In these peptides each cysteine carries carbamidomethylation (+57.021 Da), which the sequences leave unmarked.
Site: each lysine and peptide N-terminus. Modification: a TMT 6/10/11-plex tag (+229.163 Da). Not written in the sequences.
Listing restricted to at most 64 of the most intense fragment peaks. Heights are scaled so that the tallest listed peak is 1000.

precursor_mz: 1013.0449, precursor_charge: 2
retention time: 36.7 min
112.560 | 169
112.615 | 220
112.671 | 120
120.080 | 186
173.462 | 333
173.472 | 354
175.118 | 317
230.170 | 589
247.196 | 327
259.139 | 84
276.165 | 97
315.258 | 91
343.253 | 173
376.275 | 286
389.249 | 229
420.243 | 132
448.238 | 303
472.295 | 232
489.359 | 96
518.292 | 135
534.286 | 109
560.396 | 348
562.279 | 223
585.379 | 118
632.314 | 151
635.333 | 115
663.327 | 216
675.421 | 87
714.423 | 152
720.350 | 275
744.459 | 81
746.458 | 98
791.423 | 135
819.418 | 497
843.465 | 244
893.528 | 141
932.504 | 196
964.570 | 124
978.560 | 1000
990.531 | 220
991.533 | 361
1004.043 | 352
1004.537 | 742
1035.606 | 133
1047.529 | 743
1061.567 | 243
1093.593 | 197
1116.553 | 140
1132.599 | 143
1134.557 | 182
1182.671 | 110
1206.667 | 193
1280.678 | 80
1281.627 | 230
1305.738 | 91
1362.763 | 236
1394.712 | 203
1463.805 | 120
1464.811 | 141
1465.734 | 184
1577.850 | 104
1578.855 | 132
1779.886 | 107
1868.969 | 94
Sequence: W[Dioxidation]NTGVLDSFLIEITR, 0.90
Monoisotopic mass: 2024.0781 Da | Share of listed intensity explained: 61% | Cleavages seen: 14 of 14 | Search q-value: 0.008 | Source protein: 6-phosphogluconate dehydrogenase, decarboxylating (CTHT_0060270, G0SEZ8) | Position in protein: 260-274 | Precursor neutral mass: 2024.075 Da | Residues whose order the peaks leave open: none
Ion assignments: 120.08 F immonium; 175.12 y1; 230.17 cleaved tag; 259.14 y2-NH3; 276.17 y2; 389.25 y3; 420.24 a1; 448.24 b1; 518.29 y4; 534.29 a2; 562.28 b2; 635.33 a3; 663.33 b3; 720.35 b4; 744.46 y6; 791.42 a5; 819.42 b5; 932.50 b6; 978.56 y8; 1004.04 p-H2O++; 1004.54 p-NH3++; 1047.53 b7; 1093.59 y9; 1116.55 b8-H2O; 1134.56 b8; 1206.67 y10; 1281.63 b9; 1305.74 y11; 1362.76 y12; 1394.71 b10; 1463.81 y13; 1464.81 y13 iso1; 1577.85 y14; 1578.86 y14 iso1

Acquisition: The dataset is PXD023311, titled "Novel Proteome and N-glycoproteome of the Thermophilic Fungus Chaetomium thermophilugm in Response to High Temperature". Taxonomy: Thermochaetoides thermophila. Sample details: strain: CGMCC 3.17990; material: mycelium; medium: CCM medium; time: 3 days growth; temperature: 30, 50 and 55 °C mixed in one TMT set; fraction: 2. The proteins had been digested by trypsin. The peptide ions were fragmented by HCD; the mass spectrometer was Q Exactive Plus.